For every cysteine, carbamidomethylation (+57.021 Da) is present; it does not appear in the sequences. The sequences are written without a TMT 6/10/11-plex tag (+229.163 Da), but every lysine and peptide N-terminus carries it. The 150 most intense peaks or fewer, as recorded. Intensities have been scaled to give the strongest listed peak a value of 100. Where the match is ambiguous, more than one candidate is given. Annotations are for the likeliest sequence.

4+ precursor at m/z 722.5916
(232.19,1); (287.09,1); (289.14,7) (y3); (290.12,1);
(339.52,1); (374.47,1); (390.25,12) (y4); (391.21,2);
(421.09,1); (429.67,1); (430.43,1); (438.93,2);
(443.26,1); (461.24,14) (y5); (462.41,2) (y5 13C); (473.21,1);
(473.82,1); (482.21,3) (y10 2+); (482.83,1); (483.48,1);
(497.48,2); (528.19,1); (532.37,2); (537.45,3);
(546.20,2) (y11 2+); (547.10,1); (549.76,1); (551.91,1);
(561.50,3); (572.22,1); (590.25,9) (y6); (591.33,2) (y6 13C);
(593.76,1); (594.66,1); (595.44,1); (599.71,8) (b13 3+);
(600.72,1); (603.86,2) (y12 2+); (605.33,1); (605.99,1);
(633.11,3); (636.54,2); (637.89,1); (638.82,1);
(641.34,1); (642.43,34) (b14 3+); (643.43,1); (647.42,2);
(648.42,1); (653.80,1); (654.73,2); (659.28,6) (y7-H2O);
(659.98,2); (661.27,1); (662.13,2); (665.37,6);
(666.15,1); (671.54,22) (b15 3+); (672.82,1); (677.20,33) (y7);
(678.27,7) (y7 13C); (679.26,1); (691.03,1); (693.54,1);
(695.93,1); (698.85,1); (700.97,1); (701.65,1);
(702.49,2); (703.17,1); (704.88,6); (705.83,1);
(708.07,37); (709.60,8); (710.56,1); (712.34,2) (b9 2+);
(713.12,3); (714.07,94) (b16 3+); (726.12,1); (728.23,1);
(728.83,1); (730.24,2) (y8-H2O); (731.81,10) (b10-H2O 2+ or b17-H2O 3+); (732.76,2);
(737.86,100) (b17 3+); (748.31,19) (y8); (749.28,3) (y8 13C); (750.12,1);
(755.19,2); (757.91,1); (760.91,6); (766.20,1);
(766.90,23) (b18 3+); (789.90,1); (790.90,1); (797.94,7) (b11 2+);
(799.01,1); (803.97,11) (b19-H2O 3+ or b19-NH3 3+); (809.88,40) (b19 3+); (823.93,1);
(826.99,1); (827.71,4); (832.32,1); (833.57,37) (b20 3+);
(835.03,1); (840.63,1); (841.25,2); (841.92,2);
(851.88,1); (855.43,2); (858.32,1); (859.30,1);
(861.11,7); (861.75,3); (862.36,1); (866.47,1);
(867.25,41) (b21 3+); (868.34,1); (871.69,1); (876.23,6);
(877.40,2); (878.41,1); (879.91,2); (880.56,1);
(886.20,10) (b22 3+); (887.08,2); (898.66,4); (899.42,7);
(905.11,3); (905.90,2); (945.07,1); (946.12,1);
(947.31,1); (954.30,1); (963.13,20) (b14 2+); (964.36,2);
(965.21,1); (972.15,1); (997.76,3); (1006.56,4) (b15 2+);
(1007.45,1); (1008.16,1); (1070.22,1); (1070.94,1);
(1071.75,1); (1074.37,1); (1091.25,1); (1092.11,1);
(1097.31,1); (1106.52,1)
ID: GKHPDGEEDGNSDQSQASEATGGR [secure, 99%]
PTMs: only the fixed ones; Calculated mass: 2886.3382 Da; Error: -0.3 ppm; Species: Mus musculus; Observed mass: 2886.337 Da

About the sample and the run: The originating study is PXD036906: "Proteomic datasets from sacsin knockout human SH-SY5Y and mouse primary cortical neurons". The sample was obtained from Mus musculus. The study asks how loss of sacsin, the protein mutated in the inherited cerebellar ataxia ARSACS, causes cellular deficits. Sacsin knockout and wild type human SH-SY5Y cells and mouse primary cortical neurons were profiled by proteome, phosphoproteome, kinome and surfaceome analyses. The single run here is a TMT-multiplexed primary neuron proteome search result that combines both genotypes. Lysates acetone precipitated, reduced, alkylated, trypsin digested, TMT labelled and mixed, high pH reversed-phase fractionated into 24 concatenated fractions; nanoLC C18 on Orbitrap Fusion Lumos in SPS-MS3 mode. The proteins were cleaved with trypsin. For these spectra the fragmentation method was CID. Fragment tolerance: 0.5 m/z.